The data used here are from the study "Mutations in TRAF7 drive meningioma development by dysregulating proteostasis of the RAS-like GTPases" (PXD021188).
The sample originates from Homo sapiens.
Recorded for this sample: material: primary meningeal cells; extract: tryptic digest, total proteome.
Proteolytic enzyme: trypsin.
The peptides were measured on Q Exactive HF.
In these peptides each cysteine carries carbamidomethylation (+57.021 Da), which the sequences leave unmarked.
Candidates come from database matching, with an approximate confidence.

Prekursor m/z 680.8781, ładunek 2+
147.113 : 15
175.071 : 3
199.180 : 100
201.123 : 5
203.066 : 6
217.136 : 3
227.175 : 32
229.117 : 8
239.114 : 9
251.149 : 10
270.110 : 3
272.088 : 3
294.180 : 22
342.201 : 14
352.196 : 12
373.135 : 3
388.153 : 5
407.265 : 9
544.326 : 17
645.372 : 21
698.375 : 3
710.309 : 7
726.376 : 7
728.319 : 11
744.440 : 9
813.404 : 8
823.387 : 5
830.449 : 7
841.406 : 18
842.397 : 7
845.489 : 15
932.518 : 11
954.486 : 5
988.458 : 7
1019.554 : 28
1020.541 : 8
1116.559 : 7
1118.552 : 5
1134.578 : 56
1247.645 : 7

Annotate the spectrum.
y1 147.113
int SS 175.071
a2 199.180
int TV 201.123
int DS 203.066
b2 227.175
int LD 229.117
int TH 239.114
int HL 251.149
y2 294.180
b3 342.201
int THL 352.196
y3 407.265
y4 544.326
y5 645.372
b7-H2O 698.375
y6 744.440
y7 845.489
y8 932.518
b9 954.486
y9 1019.554
y10-H2O 1116.559
y10 1134.578

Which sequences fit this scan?
LLDSSTVTHLFK (99%)

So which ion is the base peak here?
mz=199.180; ion=a2; description=the first 2 residues (LL), charge 1+, minus CO